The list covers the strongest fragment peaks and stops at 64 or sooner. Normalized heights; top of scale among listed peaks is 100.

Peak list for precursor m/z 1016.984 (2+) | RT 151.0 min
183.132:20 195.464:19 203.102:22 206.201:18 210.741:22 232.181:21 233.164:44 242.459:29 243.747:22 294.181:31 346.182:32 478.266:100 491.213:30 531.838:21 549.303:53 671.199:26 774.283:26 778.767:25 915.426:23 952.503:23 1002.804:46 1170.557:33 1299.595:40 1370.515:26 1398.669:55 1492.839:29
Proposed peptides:
* TEFSGIVETGFYGLADNGR, 60%
* none of these, 40%
Measured neutral mass: 2031.953 Da
Assigned peaks: y13 at 1398.67, y12 at 1299.60, y11 at 1170.56, y3 at 346.18, a2 at 203.10

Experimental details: The material is from Chlorobaculum tepidum TLS. The sample: material: whole cell lysate; time: 40 hours post incubation. The enzyme used for digestion was trypsin. The experiment used HCD for fragmentation.